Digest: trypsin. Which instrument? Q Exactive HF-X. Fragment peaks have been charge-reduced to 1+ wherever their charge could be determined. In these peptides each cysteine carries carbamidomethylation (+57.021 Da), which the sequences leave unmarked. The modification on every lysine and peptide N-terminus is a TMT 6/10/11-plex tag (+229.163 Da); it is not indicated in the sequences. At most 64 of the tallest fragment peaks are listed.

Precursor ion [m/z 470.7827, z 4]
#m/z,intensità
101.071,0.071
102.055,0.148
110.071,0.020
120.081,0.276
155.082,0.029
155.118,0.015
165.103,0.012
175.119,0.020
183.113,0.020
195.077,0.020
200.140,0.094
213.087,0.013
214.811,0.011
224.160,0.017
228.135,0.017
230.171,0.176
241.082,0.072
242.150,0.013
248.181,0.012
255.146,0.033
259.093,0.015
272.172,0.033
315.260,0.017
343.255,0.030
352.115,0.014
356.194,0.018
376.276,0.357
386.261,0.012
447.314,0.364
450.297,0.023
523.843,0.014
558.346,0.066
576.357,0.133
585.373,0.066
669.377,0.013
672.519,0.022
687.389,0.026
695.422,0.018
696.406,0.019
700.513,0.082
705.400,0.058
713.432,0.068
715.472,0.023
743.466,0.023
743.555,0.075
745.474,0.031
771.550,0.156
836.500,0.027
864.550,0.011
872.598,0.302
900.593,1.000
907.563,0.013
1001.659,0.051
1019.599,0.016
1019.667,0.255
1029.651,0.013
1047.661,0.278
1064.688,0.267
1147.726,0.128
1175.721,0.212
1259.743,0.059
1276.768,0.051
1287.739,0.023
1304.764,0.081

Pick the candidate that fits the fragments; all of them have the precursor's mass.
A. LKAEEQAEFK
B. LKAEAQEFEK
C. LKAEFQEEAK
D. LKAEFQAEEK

It is C, LKAEFQEEAK.

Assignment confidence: near certain
Peak annotations: 101.071 [imm(Q)], 102.055 [imm(E)], 120.081 [imm(F)], 224.160 [y2^2], 230.171 [cleaved tag], 241.082 [int. EE-H2O], 259.093 [int. EE], 315.260 [a1], 343.255 [b1], 376.276 [y1], 447.314 [y2], 558.346 [y3-H2O], 576.357 [y3], 672.519 [a2], 687.389 [y4-H2O], 700.513 [b2], 705.400 [y4], 743.555 [a3], 771.550 [b3], 872.598 [a4], 900.593 [b4], 1019.667 [a5], 1029.651 [b5-H2O], 1047.661 [b5], 1147.726 [a6], 1175.721 [b6], 1276.768 [a7], 1287.739 [b7-NH3], 1304.764 [b7]